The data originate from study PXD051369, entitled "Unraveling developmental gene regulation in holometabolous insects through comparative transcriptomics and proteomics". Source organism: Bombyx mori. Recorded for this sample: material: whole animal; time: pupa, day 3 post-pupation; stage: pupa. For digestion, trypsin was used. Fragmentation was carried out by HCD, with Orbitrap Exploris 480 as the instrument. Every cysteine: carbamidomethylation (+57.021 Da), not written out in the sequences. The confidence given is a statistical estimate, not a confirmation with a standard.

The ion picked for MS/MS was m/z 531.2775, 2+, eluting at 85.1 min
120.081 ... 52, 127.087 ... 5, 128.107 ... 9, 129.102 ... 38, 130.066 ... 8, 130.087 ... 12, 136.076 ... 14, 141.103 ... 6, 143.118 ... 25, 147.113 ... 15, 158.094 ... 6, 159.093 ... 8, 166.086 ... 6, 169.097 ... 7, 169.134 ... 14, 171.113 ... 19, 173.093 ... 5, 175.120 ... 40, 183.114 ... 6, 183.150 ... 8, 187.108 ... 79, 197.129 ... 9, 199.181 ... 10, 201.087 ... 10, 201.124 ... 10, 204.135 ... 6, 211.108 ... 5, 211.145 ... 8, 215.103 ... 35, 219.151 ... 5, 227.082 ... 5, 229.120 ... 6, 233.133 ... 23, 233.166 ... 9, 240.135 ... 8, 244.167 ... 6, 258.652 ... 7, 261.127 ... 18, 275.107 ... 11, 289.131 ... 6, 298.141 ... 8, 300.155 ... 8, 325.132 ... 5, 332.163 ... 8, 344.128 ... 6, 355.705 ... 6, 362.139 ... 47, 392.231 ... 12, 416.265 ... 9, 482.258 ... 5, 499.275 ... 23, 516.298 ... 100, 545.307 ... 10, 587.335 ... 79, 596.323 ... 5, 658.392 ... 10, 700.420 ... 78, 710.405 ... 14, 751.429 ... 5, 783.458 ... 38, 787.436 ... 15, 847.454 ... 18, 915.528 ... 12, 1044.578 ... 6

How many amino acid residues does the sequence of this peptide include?
9 residues in total.

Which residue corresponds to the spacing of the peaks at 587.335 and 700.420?
Delta = 113.085; match: leucine or isoleucine (L/I) (residue mass 113.084).

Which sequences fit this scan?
{"DVM[Oxidation]LAPLMR": "very strong, 99%"}

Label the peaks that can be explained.
141.103 (internal-AP-CO), 158.094 (y1-NH3), 169.097 (internal-AP), 175.120 (y1), 183.150 (internal-PL-CO), 187.108 (a2), 211.145 (internal-PL), 215.103 (b2), 233.133 (internal-M[Oxidation]L-CO), 258.652 (y4++), 261.127 (internal-M[Oxidation]L), 289.131 (y2-NH3), 298.141 (b3-CH4SO), 332.163 (internal-M[Oxidation]LA), 344.128 (b3-H2O), 362.139 (b3), 499.275 (y4-NH3), 516.298 (y4), 587.335 (y5), 700.420 (y6), 783.458 (y7-CH4SO), 847.454 (y7)